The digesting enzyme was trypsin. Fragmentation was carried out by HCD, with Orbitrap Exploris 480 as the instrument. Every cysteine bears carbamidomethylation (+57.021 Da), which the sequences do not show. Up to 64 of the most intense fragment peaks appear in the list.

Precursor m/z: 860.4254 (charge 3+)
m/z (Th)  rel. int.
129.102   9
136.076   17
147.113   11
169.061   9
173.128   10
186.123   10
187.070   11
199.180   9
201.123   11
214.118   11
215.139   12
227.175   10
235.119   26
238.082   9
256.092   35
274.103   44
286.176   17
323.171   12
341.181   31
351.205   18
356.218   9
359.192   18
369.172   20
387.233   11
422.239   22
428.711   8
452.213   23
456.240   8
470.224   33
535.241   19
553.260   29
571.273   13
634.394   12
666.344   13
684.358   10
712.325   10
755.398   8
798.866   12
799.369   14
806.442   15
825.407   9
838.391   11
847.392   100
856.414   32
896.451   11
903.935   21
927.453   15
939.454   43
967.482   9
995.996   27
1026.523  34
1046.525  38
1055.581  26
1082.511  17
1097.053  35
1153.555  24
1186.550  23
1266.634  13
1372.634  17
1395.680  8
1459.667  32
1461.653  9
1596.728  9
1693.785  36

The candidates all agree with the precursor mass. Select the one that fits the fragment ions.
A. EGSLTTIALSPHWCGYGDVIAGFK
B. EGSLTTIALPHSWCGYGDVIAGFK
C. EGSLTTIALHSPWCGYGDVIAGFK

EGSLTTIALPHSWCGYGDVIAGFK, choice B.

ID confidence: very strong, 99%
Annotated peaks:
- y1 +K, 147.113
- y3 +GF, 351.205
- y4 +A, 422.239
- y6 +VI, 634.394
- y8 +GD, 806.442
- y10 +GY, 1026.523
- y11 +C, 1186.550
- y12 +W, 1372.634
- y13 +S, 1459.667
- y14 +H, 1596.728
- y14 2+, 798.866
- y15 +P, 1693.785
- y15 2+, 847.392
- y16 2+ +L, 903.935
- y17 2+ +A, 939.454
- y18 2+ +I, 995.996
- y19 2+ +T, 1046.525
- y20 2+ +T, 1097.053
- b2 +EG, 187.070
- b3 +S, 274.103
- y1-H2O, 129.102
- y15-H2O 2+, 838.391
- b2-H2O, 169.061
- b3-H2O, 256.092
- b4-H2O, 369.172
- b5-H2O, 470.224
- b6-H2O, 571.273
- b7-H2O, 684.358
- b8-H2O, 755.398
- internal SL-CO, 173.128
- internal SL, 201.123
- internal LT, 215.139
- internal PH, 235.119
- internal TIA, 286.176
- internal GSLT, 359.192
- Imm-Y, 136.076
- y14 2+ isotope, 799.369